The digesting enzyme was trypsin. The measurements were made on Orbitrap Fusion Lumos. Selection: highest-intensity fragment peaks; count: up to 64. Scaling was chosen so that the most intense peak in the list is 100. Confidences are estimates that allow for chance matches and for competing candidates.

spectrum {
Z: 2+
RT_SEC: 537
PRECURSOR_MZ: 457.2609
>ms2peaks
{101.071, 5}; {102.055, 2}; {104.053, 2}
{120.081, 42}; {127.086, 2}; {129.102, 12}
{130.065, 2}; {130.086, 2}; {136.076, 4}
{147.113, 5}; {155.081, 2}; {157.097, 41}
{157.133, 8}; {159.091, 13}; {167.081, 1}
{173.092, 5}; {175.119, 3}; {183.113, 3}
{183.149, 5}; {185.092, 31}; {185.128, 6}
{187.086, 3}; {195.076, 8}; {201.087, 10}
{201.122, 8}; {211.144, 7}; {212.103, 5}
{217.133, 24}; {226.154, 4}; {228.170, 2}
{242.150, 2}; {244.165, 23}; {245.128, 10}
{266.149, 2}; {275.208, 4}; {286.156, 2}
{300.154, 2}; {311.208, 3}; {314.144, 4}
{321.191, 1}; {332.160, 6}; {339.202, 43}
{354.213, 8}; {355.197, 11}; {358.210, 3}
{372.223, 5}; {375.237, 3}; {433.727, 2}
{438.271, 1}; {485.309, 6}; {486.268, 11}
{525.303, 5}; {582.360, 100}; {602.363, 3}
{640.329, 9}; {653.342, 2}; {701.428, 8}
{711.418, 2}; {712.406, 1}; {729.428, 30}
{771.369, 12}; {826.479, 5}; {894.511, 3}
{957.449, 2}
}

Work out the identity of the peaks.
582.360 (y(5)) | 339.202 (internal PLQ) | 120.081 (F immonium) | 157.097 (a(2)) | 185.092 (b(2)) | 729.428 (y(6)) | 217.133 (internal PF-CO) | 244.165 (y(2)) | 129.102 (y(1)-H2O) | 486.268 (internal FPLQ) | 355.197 (y(3)-NH3) | 245.128 (internal PF) | 354.213 (y(3)-H2O) | 211.144 (internal PL) | 485.309 (y(4)) | 332.160 (b(3)) | 372.223 (y(3)) | 147.113 (y(1)) | 826.479 (y(7)) | 101.071 (Q immonium) | 183.149 (internal PL-CO) | 226.154 (y(2)-H2O) | 358.210 (internal FPL) | 130.086 (y(1)-NH3) | 242.150 (internal LQ) | 712.406 (y(6)-NH3) | 167.081 (b(2)-H2O)

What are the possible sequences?
SPFPLQPK
Assignment confidence: firm, 99%
Other contenders: none found
Further peaks fit a co-eluting peptide: LAEVWMDSYKK (3+), giving 185.128 (b(2)) | 275.208 (y(2)) | 438.271 (y(3)) | 525.303 (y(4)) | 640.329 (y(5)) | 771.369 (y(6)) | 957.449 (y(7))